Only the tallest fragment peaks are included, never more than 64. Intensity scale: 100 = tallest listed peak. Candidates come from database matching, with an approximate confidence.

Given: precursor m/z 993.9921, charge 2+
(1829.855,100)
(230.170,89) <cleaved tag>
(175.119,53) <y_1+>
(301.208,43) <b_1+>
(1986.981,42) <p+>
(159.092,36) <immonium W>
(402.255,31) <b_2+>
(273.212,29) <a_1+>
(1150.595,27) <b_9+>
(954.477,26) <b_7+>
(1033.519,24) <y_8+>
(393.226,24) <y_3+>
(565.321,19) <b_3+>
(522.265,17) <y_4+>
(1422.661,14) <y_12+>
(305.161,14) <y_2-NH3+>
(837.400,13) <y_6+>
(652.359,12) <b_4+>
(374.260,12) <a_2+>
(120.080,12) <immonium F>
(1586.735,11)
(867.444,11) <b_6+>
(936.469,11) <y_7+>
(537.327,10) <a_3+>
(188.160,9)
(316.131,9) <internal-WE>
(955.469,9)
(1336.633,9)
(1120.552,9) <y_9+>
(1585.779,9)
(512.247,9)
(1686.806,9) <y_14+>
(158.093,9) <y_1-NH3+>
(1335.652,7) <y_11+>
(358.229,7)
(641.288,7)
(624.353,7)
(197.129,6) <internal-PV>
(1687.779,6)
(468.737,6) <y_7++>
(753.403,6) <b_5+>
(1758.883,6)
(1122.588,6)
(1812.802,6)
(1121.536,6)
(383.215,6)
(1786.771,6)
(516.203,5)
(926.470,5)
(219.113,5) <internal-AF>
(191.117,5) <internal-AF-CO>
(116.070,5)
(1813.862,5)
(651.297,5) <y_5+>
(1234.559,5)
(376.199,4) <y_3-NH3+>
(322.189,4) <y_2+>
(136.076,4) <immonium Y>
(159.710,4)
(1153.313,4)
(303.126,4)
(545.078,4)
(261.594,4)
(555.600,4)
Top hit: [TMT6plex]-ATYSTNSPVWEEAFR
Confidence in the match: 99%
Formula: C87[13C]4H132N21[15N]O28; Monoisotopic mass: 1985.9686 Da; Mass error: +0.5 ppm; Bonds covered: 14 of 14; From protein: Extended synaptotagmin-1 (Esyt1, Q3U7R1); Location: 506-520; Measured neutral mass: 1985.970 Da; Order taken from the database: none

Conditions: The sample under study is from Mus musculus. The study asks how loss of fatty acid 2-hydroxylase (FA2H), the cause of spastic paraplegia 35, changes the protein make-up of central nervous system myelin. Brain myelin from wild-type and FA2H knockout mice aged 6, 13 and 17 months was compared by TMT-labelled quantitative proteomics. The sample: material: brain myelin; mixed conditions: wild type and FA2H knockout at 6, 13 and 17 months. The proteins were cleaved with trypsin. Analysis was carried out on LTQ Orbitrap Velos. Where isotope peaks gave a fragment's charge, it was converted to its singly charged m/z.